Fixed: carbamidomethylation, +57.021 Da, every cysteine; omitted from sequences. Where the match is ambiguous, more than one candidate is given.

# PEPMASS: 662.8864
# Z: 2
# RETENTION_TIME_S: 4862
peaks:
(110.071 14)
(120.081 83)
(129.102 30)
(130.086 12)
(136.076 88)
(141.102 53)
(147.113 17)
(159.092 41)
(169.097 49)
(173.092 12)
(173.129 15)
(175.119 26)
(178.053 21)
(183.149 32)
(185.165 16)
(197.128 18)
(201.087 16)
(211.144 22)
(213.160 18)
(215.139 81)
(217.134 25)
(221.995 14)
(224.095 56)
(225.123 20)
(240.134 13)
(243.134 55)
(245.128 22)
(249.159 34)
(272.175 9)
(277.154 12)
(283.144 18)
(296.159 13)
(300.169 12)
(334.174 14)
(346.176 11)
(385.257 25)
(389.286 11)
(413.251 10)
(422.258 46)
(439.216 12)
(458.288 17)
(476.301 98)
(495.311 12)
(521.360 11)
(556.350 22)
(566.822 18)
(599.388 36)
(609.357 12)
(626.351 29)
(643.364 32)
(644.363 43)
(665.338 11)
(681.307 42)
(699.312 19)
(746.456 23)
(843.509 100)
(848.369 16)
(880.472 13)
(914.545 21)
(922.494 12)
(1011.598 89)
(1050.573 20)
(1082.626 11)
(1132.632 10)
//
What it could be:
- ELAPAPFTLPLR	near certain
Chemical formula: C63H101N15O16
Theoretical neutral mass: 1323.7551 Da
Precursor mass error: +2.4 ppm
Bonds covered: 8 of 11
Species: Homo sapiens
Order taken from the database: E1-L2, T8-L9, P10-L11
Assignments: 120.081 [immonium F], 175.119 [y1], 215.139 [a2], 225.123 [b2-H2O], 240.134 [internal APA], 243.134 [b2], 296.159 [b3-H2O], 346.176 [internal PFT], 385.257 [y3], 413.251 [y7-H2O(2+)], 422.258 [y7(2+)], 599.388 [y5], 746.456 [y6], 843.509 [y7], 914.545 [y8], 922.494 [b9-H2O], 1011.598 [y9], 1082.626 [y10], 1132.632 [b11-H2O]

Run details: The biological material was derived from Homo sapiens. The sample: material: colon tissue; method: LC-MS/MS, Q Exactive HF. Fragmented using HCD.